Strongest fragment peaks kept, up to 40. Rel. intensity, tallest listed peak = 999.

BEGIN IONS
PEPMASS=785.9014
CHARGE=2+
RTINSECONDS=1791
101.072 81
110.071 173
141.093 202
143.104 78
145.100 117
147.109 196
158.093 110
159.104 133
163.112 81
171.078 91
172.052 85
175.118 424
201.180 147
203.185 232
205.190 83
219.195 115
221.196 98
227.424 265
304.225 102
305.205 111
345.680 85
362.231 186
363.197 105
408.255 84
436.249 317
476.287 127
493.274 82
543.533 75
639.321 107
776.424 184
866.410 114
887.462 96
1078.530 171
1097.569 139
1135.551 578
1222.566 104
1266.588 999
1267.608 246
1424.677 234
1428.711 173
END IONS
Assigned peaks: immonium Q = 101.072, y1-NH3 = 158.093, y1 = 175.118, y3 = 363.197, a1 = 408.255, b1 = 436.249, b2 = 493.274, a3 = 639.321, y7 = 776.424, b5 = 866.410, y8-NH3 = 887.462, y9 = 1078.530, y10 = 1135.551
Leading candidate: (itraq8)-MGC(pam)QATQLTSR
Assignment confidence: leaning, 75%
Next best: other, doubtful, 25%

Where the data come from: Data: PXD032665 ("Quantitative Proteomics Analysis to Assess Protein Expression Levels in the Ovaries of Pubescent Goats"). Species of origin: Capra hircus. Conditions of this sample: strain: Anhui white goat; material: ovary; itraq mix: prepubertal and pubertal ovaries. The peptides result from digestion with trypsin. The spectra were recorded on Q Exactive HF.